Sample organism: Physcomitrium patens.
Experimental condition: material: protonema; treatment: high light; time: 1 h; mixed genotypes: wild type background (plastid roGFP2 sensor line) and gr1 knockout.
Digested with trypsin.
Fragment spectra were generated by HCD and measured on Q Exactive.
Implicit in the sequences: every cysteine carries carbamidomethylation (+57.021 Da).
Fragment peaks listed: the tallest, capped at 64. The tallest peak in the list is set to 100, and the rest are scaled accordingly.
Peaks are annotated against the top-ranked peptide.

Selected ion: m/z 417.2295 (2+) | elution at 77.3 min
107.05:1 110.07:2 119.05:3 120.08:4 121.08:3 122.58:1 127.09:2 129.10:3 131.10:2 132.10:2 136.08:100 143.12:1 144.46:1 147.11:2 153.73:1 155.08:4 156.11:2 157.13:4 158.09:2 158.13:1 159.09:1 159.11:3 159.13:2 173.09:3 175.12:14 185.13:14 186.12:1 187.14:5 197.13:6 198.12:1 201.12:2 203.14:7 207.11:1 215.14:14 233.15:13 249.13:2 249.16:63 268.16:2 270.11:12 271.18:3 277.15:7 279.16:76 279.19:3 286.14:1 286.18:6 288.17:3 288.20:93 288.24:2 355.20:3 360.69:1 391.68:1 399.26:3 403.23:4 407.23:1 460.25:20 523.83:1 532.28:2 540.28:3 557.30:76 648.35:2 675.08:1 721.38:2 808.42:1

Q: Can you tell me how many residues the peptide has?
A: Length: 7 residues.

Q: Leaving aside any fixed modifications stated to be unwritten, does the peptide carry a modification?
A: None.

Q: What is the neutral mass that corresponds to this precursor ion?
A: In daltons, 832.444, from (m/z − 1.00728) × 2.

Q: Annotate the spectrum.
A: 175.12 y1 +R, 288.20 y2 +I, 403.23 y3 +D, 460.25 y4 +G, 557.30 y5 +P, 279.16 y5²⁺, 360.69 y6²⁺ +Y, 277.15 b2 +LY, 158.09 y1-NH3, 271.18 y2-NH3, 540.28 y5-NH3, 249.16 a2, 127.09 internal PG-CO, 155.08 internal PG, 270.11 internal PGD, 286.14 internal GDI, 136.08 Imm-Y

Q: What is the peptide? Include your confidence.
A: LYPGDIR
Assignment confidence: very strong, 99%

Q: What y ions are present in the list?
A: y1, y2, y3, y4, y5 and y6.

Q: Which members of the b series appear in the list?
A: b2.

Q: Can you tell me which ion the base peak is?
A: m/z: 136.08 | Ion: Imm-Y | Description: the immonium ion of tyrosine

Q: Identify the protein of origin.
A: Alpha/beta hydrolase fold-5 domain-containing protein (LOC112282501, A0A2K1KHY0), residues 285 to 291.